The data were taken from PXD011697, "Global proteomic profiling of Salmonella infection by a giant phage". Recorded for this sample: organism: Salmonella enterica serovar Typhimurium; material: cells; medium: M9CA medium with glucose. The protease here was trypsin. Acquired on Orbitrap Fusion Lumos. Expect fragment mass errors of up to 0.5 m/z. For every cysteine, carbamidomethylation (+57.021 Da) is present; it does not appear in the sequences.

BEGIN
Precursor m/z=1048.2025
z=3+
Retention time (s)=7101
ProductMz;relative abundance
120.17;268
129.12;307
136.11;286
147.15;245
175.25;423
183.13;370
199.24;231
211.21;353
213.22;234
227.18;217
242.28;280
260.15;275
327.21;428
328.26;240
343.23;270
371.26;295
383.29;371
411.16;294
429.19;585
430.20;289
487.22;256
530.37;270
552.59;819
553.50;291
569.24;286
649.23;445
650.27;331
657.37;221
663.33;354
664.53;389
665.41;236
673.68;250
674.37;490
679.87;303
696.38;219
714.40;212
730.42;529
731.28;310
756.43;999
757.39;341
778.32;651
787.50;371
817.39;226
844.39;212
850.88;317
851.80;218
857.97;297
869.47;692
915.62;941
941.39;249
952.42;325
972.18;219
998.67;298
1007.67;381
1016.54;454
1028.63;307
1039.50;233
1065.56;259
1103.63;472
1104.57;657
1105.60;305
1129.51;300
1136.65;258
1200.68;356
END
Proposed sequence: DPHHYQPGQGTQLLQEIALM[Oxidation]LPELLER
Match confidence: secure
Competing matches: nothing close
Mods: oxidation on M20; Theoretical neutral mass: 3141.5917 Da; Mass error: -1.9 ppm; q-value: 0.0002; Precursor neutral mass: 3141.586 Da; Order not fixed by the main ion series: D1-P2, Y5-Q6, P7-Q12, L14-Q15, P22-E23, L24-E26
Fragment annotation: y1 at 175.25, y4 at 530.37, y6 at 756.43, y7 at 869.47, y8 at 1016.54, y9 at 1129.51, y10 at 1200.68, y11^2 at 657.37, b2 at 213.22, b4 at 487.22, b6 at 778.32, b12^2 at 673.68, b13^2 at 730.42, b15^2 at 850.88, b16^2 at 915.62, b17^2 at 972.18, b18^2 at 1007.67, Y immonium at 136.11, y6 isotope at 757.39